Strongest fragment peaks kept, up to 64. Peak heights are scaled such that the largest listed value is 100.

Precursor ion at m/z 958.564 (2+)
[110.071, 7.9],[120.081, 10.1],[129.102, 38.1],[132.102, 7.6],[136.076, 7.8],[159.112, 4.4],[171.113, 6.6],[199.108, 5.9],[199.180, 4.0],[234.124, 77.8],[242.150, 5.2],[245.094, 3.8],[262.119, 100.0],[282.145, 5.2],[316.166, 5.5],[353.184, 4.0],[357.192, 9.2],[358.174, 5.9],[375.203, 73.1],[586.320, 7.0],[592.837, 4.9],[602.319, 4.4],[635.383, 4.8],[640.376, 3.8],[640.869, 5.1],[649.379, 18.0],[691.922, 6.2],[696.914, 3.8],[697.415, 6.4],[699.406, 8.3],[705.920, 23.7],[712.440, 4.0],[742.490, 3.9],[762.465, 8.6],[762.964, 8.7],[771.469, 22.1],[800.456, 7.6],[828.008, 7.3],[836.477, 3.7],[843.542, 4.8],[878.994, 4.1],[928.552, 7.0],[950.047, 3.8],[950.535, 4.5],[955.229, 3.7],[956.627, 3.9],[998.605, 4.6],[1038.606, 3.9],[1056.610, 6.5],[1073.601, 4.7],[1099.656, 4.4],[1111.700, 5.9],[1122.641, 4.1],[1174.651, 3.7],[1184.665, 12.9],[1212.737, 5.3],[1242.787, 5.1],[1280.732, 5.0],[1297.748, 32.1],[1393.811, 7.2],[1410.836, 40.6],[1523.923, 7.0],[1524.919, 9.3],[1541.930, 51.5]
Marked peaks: 132.102 = y1 +L, 742.490 = y6, 956.627 = y8 +LT, 1242.787 = y11 +GTK, 1541.930 = y14 +PTT, 771.469 = y14^2, 828.008 = y15^2 +L, 262.119 = b2 +NF, 375.203 = b3 +L, 1073.601 = b10, 1174.651 = b11 +T, 836.477 = b15^2, 1523.923 = y14-H2O, 1524.919 = y14-NH3, 762.465 = y14-H2O^2, 762.964 = y14-NH3^2, 245.094 = b2-NH3, 357.192 = b3-H2O, 358.174 = b3-NH3, 234.124 = a2, 950.047 = p-NH3^2, 171.113 = int(PT-CO), 199.108 = int(PT), 242.150 = int(QL), 586.320 = int(PTTGTK), 120.081 = immonium F
Candidate peptides:
- NFLPTTGTKLTKQQLIL (prob. 99%)
Mods: none
Molecular formula: C88H150N22O25
Explained intensity: 58%
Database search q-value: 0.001

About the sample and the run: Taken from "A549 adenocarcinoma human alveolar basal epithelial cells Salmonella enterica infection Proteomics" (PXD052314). Species in the dataset: Escherichia coli and Homo sapiens. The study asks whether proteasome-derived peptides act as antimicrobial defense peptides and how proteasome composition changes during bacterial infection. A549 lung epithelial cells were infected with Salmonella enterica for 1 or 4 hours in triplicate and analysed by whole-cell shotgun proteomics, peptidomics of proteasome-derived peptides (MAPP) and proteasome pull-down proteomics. A549 cells infected with Salmonella enterica; MAPP proteasome-peptide isolation, proteasome pull-down and whole-cell extract; trypsin digestion for shotgun; label-free LC-MS/MS on Orbitrap Exploris 480. Sample conditions: strain: A549; material: cells. Prep note: protease digestion skipped. For these measurements the instrument was Orbitrap Exploris 480 and fragmentation was done by HCD.